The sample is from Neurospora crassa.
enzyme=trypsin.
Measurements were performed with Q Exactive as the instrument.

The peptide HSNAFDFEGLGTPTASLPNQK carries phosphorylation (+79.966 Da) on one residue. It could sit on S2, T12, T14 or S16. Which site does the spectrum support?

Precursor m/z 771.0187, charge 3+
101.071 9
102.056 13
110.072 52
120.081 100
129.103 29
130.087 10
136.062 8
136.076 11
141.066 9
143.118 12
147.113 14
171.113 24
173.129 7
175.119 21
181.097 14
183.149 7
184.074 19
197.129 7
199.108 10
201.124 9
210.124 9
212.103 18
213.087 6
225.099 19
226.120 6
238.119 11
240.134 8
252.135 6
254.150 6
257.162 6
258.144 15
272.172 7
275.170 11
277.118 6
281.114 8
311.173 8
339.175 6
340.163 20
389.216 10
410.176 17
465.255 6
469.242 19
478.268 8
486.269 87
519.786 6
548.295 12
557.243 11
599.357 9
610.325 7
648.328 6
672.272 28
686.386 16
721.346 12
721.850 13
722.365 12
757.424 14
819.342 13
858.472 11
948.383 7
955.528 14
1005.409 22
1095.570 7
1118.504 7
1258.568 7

The site of modification is T12; the peptide is HSNAFDFEGLGT[Phospho]PTASLPNQK. The observation of y9++ at 478.268, y8 at 858.472 and y9 at 955.528 is consistent with T12 and inconsistent with T14. Localization to T12 is in line with y6 at 686.386, y7 at 757.424 and y9 at 955.528; localization to S16 is not. Evidence: b2 at 225.099, b6 at 672.272 and b9 at 1005.409. Fits T12. Does not fit S2.

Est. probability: 0.99
Ion assignments:
147.11	y1
275.17	y2
389.22	y3
486.27	y4
599.36	y5
686.39	y6
757.42	y7
858.47	y8
955.53	y9
478.27	y9++
225.10	b2
410.18	b4
557.24	b5
672.27	b6
819.34	b7
948.38	b8
1005.41	b9
1118.50	b10
129.10	y1-H2O
130.09	y1-NH3
257.16	y2-H2O
258.14	y2-NH3
469.24	y4-NH3
519.79	y10-H3PO4++
1095.57	y11-H3PO4
548.30	y11-H3PO4++
1258.57	b12-H3PO4
143.12	internal GL-CO
171.11	internal GL
173.13	internal SL-CO
181.10	internal PT-H2O
199.11	internal PT
201.12	internal SL
212.10	internal PN
277.12	internal FE
340.16	internal PNQ
101.07	Q immonium
102.06	E immonium
110.07	H immonium
120.08	F immonium